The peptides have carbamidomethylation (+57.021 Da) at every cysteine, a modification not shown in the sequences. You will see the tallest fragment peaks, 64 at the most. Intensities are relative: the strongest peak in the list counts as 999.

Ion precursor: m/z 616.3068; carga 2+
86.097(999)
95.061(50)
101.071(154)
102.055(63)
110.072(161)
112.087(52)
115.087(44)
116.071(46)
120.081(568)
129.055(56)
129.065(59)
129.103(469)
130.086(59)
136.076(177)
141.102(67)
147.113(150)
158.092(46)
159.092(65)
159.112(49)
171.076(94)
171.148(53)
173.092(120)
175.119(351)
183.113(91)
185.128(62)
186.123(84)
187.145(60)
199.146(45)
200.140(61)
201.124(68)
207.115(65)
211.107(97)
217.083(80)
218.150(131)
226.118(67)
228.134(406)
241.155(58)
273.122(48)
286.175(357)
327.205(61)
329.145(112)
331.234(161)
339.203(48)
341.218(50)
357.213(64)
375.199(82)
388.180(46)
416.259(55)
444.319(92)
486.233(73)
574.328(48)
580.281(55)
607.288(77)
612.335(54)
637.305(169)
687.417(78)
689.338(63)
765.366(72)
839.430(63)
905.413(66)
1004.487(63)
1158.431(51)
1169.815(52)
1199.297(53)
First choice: INVSEWQNNK (confidence 98%)
Mods: none
Molecular formula: C53H82N16O18
Theoretical neutral mass: 1230.5993 Da
Precursor mass error: -0.2 ppm
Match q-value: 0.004
Residues whose order the peaks leave open: I1-N2, S4-E5, W6-Q7
Marked peaks: 86.097 -> immonium L/I | 101.071 -> immonium Q | 102.055 -> immonium E | 129.103 -> y(1)-H2O | 130.086 -> y(1)-NH3 | 147.113 -> y(1) | 159.092 -> immonium W | 200.140 -> a(2) | 211.107 -> b(2)-NH3 | 228.134 -> b(2) | 327.205 -> b(3) | 375.199 -> y(3) | 486.233 -> y(4)-NH3 | 689.338 -> y(5) | 905.413 -> y(7) | 1004.487 -> y(8)

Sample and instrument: The proteins were cleaved with trypsin. Spectra were recorded on Q Exactive using HCD fragmentation.